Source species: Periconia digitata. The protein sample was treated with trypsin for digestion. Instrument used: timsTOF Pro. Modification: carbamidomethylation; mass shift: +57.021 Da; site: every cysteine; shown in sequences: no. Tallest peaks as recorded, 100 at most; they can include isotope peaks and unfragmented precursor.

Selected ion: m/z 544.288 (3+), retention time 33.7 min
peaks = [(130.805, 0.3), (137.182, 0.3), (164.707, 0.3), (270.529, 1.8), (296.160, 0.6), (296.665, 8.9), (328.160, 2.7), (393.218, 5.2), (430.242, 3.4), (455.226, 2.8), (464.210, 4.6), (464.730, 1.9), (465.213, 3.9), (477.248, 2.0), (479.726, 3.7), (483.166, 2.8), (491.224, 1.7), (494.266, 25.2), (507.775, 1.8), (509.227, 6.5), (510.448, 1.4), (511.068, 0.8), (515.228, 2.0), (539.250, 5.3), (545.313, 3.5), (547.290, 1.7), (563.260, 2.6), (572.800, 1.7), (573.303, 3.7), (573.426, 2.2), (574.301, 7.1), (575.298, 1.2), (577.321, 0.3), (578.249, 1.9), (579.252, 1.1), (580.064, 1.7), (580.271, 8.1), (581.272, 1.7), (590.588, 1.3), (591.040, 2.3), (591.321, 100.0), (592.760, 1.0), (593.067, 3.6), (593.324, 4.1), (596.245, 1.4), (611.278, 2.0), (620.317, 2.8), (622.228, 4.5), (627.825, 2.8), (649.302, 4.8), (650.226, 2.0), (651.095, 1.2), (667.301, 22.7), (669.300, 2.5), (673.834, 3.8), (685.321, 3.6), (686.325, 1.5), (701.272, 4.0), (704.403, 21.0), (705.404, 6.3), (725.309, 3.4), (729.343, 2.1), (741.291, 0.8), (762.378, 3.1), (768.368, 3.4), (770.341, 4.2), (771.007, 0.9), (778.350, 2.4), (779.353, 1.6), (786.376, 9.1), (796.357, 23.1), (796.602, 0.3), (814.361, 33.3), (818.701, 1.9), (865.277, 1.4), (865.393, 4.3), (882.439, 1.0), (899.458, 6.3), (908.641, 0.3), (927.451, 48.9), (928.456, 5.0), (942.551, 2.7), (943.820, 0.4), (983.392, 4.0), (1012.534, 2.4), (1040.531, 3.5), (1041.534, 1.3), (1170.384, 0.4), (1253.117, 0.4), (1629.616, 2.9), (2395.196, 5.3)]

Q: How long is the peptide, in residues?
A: Residue count: 14.

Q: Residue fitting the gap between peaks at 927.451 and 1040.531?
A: Observed difference: 113.080. Matching residue: leucine or isoleucine (L/I). Residue mass: 113.084.

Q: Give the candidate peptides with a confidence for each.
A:
#1 EIHEASFILPTFAR | 0.99

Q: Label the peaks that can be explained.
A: [(591.32, "y5"), (927.45, "b8"), (814.36, "b7"), (494.27, "y4"), (796.36, "b7-H2O"), (667.30, "b6"), (704.40, "y6"), (786.38, "a7"), (580.27, "b5"), (574.30, "y5-NH3"), (509.23, "b4"), (705.40, "y6 M+1"), (899.46, "a8"), (393.22, "y3"), (928.46, "b8 M+1"), (649.30, "b6-H2O"), (573.30, "y5-H2O"), (1040.53, "b9"), (455.23, "b8-H2O++"), (1012.53, "a9"), (477.25, "y4-NH3"), (491.22, "b4-H2O"), (581.27, "b5 M+1"), (1041.53, "b9 M+1"), (296.16, "y5++")]

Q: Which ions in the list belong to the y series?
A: y3, y4, y5 and y6.